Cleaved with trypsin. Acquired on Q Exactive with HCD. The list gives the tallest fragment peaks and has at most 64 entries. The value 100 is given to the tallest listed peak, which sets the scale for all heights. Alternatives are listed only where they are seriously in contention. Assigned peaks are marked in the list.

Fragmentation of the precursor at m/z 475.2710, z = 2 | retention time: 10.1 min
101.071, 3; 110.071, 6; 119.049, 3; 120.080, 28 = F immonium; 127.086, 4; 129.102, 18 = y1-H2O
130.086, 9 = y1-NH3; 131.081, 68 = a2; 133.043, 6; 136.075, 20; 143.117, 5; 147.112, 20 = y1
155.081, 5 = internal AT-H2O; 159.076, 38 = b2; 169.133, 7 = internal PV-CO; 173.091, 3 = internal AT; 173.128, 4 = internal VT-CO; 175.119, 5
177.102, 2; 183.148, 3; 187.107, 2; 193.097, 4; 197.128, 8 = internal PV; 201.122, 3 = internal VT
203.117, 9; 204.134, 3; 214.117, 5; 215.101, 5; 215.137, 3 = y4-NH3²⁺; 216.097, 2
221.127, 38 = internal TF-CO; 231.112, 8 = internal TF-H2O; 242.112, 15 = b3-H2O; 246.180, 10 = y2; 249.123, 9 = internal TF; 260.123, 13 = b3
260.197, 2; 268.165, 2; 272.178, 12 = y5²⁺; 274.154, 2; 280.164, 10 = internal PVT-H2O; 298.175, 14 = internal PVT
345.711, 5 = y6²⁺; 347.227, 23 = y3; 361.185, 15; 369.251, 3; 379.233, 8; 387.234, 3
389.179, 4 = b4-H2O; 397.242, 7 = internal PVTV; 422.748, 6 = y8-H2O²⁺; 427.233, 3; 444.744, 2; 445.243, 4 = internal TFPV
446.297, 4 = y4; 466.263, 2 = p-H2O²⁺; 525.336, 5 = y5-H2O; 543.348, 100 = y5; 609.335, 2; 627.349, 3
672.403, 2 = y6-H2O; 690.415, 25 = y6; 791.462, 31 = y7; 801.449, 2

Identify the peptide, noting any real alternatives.
SATFPVTVK
Probability: 0.99

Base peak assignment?
The annotation at m/z 543.348 is y5, which stands for the last 5 residues (PVTVK), charge 1+.